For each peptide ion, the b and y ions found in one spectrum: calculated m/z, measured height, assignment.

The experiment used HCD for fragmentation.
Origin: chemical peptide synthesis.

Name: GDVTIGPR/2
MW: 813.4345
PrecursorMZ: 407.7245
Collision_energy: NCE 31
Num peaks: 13
173.06 11 b2
175.12 22 y1
221.64 1 y4 2+
272.12 11 b3
272.17 35 y5 2+
272.17 35 y2
329.19 62 y3
373.17 13 b4
442.28 57 y4
486.26 3 b5
543.28 1 b6
543.32 100 y5
642.39 19 y6

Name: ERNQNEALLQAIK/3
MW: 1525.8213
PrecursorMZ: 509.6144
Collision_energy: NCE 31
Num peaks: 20
147.11 100 y1
260.20 12 y2
264.63 2 b4 2+
321.65 8 b5 2+
331.23 9 y3
386.17 17 b6 2+
443.27 5 y8 2+
459.29 36 y4
478.23 5 b8 2+
528.25 12 b4
534.78 10 b9 2+
572.38 15 y5
685.46 36 y6
690.87 3 b12 2+
756.50 13 y7
771.34 11 b6
842.38 8 b7
885.54 3 y8
955.46 1 b8
1068.54 4 b9

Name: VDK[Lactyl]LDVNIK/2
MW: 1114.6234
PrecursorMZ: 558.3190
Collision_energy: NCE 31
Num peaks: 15
147.11 46 y1
215.10 39 b2
260.20 16 y2
322.17 4 b5 2+
374.24 39 y3
415.22 72 b3
451.27 32 y7 2+
473.31 31 y4
508.78 7 y8 2+
528.30 23 b4
588.34 100 y5
701.42 95 y6
856.44 1 b7
901.54 51 y7
1016.56 65 y8

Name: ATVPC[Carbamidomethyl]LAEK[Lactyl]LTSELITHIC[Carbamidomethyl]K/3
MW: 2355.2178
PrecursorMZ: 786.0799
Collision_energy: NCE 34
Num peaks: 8
147.11 33 y1
173.09 69 b2
272.16 6 b3
521.77 36 b9 2+
658.33 7 y5
793.41 6 b14 2+
1042.52 23 b9
1100.58 100 y9